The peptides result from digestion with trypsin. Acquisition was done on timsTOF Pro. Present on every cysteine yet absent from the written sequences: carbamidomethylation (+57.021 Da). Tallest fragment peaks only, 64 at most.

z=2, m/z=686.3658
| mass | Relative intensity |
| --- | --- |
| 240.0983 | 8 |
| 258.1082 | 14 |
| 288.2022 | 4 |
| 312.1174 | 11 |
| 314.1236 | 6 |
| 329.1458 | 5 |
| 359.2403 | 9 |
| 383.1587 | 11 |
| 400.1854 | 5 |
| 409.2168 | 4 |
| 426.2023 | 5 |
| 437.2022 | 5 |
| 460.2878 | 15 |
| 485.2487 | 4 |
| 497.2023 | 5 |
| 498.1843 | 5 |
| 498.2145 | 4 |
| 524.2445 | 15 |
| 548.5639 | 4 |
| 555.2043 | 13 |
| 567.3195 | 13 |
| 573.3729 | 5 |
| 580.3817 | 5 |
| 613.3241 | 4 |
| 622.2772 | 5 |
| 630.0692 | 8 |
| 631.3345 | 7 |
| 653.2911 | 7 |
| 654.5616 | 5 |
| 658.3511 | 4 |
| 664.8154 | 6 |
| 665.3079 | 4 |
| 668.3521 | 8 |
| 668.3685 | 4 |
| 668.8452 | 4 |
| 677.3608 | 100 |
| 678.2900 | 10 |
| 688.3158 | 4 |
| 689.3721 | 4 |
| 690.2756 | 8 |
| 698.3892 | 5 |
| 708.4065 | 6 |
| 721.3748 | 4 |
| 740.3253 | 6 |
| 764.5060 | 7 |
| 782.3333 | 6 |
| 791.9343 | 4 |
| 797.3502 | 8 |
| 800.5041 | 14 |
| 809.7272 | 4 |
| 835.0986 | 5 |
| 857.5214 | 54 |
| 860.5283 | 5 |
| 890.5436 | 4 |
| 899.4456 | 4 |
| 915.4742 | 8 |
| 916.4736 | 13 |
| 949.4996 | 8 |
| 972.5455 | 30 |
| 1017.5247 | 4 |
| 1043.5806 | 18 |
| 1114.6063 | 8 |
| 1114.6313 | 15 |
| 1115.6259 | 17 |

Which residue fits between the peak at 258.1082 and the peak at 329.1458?
The difference is 71.0376, which corresponds to alanine (A), residue mass 71.0371.

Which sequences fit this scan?
QEAADGINLTALR
Match probability: 99%

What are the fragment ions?
* 288.2022 = y2+
* 359.2403 = y3+
* 460.2878 = y4+
* 573.3729 = y5+
* 800.5041 = y7+
* 857.5214 = y8+
* 972.5455 = y9+
* 1043.5806 = y10+
* 1114.6313 = y11+
* 258.1082 = b2+
* 329.1458 = b3+
* 400.1854 = b4+
* 613.3241 = y12-H2O++
* 240.0983 = b2-H2O+
* 312.1174 = b3-NH3+
* 383.1587 = b4-NH3+
* 497.2023 = b5-H2O+
* 498.1843 = b5-NH3+
* 555.2043 = b6-NH3+
* 782.3333 = b8-NH3+
* 677.3608 = precursor-H2O++
* 1115.6259 = y11+ 13C

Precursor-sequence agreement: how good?
+1.2 ppm, based on a calculated m/z of 686.3650.